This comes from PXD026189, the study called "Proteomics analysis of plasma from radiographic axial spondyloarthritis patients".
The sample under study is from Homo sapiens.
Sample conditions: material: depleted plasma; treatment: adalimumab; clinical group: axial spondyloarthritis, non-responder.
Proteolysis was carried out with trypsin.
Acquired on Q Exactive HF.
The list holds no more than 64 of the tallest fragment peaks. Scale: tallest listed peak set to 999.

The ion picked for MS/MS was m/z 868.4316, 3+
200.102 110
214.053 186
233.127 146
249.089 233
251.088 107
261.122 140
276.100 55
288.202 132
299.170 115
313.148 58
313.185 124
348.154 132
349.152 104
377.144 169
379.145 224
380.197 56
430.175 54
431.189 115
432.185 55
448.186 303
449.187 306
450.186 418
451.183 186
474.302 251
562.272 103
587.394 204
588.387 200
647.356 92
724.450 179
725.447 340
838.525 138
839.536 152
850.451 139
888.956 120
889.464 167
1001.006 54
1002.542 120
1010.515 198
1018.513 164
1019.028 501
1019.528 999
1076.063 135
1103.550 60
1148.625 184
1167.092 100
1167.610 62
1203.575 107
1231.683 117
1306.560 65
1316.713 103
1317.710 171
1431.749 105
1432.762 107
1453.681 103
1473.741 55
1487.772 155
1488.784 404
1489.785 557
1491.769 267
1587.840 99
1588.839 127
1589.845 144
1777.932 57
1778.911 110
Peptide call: TPGAAANLELIFVGPQHAGNYRC[+47.9847]R
P(correct): 30%
Assigned peaks:
  1306.560 y11
  1778.911 y15
  1103.550 y19^2+
  380.197 b5-H2O
  850.451 b17-NH3^2+